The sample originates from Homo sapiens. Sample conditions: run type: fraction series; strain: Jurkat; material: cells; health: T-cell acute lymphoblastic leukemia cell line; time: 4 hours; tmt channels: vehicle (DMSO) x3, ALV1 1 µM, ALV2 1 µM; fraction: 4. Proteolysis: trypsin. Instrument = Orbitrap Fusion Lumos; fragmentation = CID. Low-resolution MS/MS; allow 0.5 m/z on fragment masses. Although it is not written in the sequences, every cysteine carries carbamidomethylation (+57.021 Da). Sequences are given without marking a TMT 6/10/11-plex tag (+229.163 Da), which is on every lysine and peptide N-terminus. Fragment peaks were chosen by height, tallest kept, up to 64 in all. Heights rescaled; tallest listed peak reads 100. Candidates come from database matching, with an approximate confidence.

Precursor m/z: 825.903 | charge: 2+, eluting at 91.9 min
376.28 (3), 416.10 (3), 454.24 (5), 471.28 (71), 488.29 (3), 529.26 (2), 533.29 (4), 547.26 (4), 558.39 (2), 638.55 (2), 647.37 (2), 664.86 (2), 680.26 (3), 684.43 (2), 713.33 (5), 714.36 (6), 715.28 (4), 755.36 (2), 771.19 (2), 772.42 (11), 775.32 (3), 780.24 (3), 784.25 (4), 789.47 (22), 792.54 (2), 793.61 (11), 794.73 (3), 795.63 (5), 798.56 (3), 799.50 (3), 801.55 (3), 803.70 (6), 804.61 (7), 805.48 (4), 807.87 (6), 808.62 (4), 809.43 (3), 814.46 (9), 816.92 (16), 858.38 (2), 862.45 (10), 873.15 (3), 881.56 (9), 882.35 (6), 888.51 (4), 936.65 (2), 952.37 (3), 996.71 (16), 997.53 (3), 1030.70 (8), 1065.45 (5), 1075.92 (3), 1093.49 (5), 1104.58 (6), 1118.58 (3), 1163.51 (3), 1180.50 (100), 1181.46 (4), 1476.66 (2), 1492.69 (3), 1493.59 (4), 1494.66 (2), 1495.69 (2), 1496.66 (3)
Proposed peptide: EEWDYLDPAQR
Assignment confidence: high
PTMs: only the fixed ones
Molecular formula: C71[13C]4H108N17[15N]O24
Calculated mass: 1649.7888 Da
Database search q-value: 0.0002
From protein: Zinc finger protein 189 (ZNF189, O75820)
Position in protein: 26-36
Species: Homo sapiens
Precursor neutral mass: 1649.791 Da
Assignments: 454.24 = y4-NH3, 471.28 = y4, 488.29 = b2, 772.42 = b4-NH3, 789.47 = b4, 816.92 = precursor-H2O++, 862.45 = y7, 952.37 = b5, 1065.45 = b6, 1163.51 = y9, 1180.50 = b7, 1181.46 = b7 M+1, 1476.66 = b10